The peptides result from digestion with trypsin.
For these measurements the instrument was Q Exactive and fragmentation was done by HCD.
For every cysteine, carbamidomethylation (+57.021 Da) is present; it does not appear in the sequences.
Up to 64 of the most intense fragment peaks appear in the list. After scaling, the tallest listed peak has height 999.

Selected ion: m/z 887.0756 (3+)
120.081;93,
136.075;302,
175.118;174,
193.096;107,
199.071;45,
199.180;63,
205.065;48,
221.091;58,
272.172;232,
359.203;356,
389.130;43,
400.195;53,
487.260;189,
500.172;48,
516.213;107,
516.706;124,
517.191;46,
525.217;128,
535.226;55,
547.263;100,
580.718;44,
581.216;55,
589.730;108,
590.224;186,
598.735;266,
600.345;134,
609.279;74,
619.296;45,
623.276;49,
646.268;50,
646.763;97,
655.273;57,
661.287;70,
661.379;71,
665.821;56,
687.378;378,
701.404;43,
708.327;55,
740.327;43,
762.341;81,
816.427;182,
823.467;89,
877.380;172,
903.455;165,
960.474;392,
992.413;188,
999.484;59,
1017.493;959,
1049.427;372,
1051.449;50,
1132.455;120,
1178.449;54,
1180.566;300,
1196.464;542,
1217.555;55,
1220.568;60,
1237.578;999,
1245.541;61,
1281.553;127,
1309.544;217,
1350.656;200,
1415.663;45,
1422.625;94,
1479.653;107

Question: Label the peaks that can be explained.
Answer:
  1237.578 y12
  1017.493 y10
  1196.464 b10
  960.474 y9
  687.378 y6
  1049.427 b9
  359.203 y3
  136.075 imm Y
  1180.566 y11
  598.735 b10++
  272.172 y2
  1309.544 b11
  1350.656 y13
  487.260 y4
  992.413 b8
  590.224 b10-NH3++
  816.427 y7
  175.118 y1
  877.380 b7
  903.455 y8
  600.345 y5
  525.217 b9++
  1281.553 a11
  516.706 b9-NH3++
  589.730 b10-H2O++
  1479.653 b13
  516.213 b9-H2O++
  193.096 internal-GY-CO
  547.263 b4
  646.763 b11-NH3++
  1422.625 b12
  120.081 imm F
  1245.541 b11-CH4SO
  1220.568 y12-NH3
  999.484 y10-H2O
  221.091 internal-GY
  655.273 b11++
  1178.449 b10-H2O
  400.195 b3
  646.268 b11-H2O++
  205.065 internal-GM[+15.9949]
  1415.663 b13-CH4SO
  619.296 y12++
  389.130 internal-TDDG
  740.327 b13++

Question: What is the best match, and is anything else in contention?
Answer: RNEFNTDDGM[+15.9949]LLGYGGSESLQSPR
Confidence: 99%

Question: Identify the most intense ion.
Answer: The m/z 1237.578 peak is y12, meaning the last 12 residues (GYGGSESLQSPR), charge 1+.

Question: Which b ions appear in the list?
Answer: b3, b4, b7, b8, b9, b10, b11, b12 and b13.